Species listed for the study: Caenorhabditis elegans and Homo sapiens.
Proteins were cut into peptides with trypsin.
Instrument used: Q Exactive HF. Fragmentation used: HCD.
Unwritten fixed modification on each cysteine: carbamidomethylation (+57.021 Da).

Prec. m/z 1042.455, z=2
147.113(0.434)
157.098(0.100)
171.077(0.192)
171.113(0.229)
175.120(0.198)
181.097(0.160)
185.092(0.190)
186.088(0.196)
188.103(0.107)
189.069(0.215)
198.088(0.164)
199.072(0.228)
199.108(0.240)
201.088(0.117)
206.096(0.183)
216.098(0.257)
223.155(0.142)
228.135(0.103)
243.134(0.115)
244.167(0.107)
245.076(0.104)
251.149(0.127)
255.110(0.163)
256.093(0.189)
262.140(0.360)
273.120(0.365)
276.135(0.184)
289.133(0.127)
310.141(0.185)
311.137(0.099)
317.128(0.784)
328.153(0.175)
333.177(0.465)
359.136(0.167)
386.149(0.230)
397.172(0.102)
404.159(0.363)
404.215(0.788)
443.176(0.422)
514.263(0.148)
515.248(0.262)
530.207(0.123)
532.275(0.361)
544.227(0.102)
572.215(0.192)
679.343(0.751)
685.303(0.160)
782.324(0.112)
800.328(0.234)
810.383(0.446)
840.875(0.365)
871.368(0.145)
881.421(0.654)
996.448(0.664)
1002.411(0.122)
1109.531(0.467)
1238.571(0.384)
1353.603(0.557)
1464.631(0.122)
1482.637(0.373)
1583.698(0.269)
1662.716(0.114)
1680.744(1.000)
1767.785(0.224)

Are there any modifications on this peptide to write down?
None to report.

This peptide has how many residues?
19 residues long.

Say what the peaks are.
147.113,y1
157.098,SP-CO internal
171.113,PT-CO internal
181.097,PT-H2O internal
185.092,SP internal
186.088,GQ internal
188.103,QS-CO internal
189.069,b2
198.088,QS-H2O internal
199.108,PT internal
216.098,QS internal
243.134,EL internal
245.076,ED internal
255.110,GQS-H2O internal
262.140,y2
273.120,GQS internal
276.135,FQ internal
289.133,a3
310.141,PTE-H2O internal
317.128,b3
328.153,PTE internal
333.177,y3
386.149,b4-H2O
404.159,b4
404.215,y4
443.176,PTED internal
514.263,y5-H2O
515.248,y5-NH3
532.275,y5
679.343,y6
685.303,PTEDEL internal
810.383,y7
840.875,y15++
881.421,y8
996.448,y9
1109.531,y10
1238.571,y11
1353.603,y12
1464.631,y13-H2O
1482.637,y13
1583.698,y14
1680.744,y15
1767.785,y16

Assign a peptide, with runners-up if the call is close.
* MGQSPTEDELDAMFQAADK, 99%

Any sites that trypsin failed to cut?
None.

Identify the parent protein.
EF-hand domain-containing protein (cal-5, Q18136, Caenorhabditis elegans), residues 50 to 68.

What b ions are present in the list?
b2, b3 and b4.

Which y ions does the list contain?
y1, y2, y3, y4, y5, y6, y7, y8, y9, y10, y11, y12, y13, y14, y15 and y16.